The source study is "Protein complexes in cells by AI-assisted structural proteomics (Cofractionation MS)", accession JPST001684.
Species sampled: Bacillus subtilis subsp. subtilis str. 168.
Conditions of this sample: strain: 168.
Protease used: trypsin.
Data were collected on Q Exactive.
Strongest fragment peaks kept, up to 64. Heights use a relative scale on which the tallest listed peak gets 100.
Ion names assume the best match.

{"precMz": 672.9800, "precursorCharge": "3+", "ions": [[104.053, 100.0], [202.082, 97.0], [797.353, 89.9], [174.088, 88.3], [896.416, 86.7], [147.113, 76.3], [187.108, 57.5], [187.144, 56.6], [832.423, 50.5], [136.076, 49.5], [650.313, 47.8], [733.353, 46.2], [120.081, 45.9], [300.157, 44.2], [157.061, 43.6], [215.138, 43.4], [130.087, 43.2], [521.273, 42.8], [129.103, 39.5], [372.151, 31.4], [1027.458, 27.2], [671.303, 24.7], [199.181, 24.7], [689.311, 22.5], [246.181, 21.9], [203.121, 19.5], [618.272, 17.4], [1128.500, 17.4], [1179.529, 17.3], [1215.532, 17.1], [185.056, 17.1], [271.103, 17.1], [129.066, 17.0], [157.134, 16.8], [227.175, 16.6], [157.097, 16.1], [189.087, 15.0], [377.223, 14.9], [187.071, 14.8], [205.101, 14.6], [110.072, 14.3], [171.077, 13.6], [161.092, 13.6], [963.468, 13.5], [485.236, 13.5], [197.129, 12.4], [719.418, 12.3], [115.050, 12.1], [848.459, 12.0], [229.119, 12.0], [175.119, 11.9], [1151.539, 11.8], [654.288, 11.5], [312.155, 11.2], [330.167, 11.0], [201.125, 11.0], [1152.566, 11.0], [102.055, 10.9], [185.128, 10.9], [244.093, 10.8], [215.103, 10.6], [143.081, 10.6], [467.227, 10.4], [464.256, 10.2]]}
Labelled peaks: y1 (147.113); y2 (246.181); y3 (377.223); y4 (464.256); y5 (521.273); y6 (650.313); y7 (797.353); y8 (896.416); y9 (1027.458); y10 (1128.500); y11 (1215.532); b2 (202.082); b6 (618.272); b7 (689.311); y1-18 (129.103); y1-17 (130.087); y7-64 (733.353); y8-64 (832.423); y9-64 (963.468); y11-64 (1151.539); b2-17 (185.056); b3-18 (271.103); b4-18 (372.151); b5-18 (485.236); b7-18 (671.303); a2 (174.088); internal AL-28 (157.134); internal ST-28 (161.092); internal ST-18 (171.077); internal AL (185.128); internal DA (187.071); internal TI-28 (187.144); internal ST (189.087); internal TI-18 (197.129); internal LS (201.125); internal TI (215.138); internal ID (229.119); internal IDA (300.157); internal TID-18 (312.155); internal TID (330.167); immonium E (102.055); immonium M (104.053)
Best candidate: NSSTIDALSTMVM(+15.99)EGSMVK, 99%
Mods: oxidation on M13 | Calculated mass: 2015.9214 Da | Explained intensity: 75% | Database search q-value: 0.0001 | Protein match: Glyceraldehyde-3-phosphate dehydrogenase 1 (gapA, P09124) | Position in protein: 290-308 | Species: Bacillus subtilis | Neutral mass: 2015.918 Da